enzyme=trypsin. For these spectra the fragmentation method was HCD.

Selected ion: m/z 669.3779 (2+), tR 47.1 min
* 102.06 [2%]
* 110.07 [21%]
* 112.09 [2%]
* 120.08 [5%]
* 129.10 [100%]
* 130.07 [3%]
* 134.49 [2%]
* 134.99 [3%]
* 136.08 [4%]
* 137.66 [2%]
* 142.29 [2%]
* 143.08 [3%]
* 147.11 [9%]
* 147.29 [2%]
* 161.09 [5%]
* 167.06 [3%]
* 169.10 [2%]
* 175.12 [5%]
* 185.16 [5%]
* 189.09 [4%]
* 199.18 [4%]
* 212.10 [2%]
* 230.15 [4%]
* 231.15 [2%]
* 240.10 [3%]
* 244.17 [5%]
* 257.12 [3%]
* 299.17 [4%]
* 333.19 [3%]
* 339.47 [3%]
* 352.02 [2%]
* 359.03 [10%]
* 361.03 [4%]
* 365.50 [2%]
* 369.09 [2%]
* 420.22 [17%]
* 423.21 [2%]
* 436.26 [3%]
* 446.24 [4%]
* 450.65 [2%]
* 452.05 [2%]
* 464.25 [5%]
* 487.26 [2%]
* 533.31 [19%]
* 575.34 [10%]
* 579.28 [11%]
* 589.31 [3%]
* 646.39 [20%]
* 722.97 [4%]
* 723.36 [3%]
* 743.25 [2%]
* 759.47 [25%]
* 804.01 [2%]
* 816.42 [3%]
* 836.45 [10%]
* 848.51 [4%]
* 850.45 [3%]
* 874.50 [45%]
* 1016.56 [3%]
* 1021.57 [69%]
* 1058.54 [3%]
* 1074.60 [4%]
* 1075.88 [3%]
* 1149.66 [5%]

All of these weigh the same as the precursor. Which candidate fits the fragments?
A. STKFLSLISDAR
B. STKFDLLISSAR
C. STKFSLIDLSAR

Candidate B. Per candidate, the matched b and y ions number 7 for A, 13 for B and 8 for C.

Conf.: confident
Fragment assignments:
  112.09 R-NH3 immonium
  120.08 F immonium
  161.09 a2
  175.12 y1
  189.09 b2
  230.15 int(TK)
  299.17 b3-H2O
  333.19 y3
  420.22 y4
  436.26 a4
  446.24 b4-H2O
  464.25 b4
  533.31 y5
  575.34 y10^2
  579.28 b5
  646.39 y6
  759.47 y7
  874.50 y8
  1021.57 y9
  1149.66 y10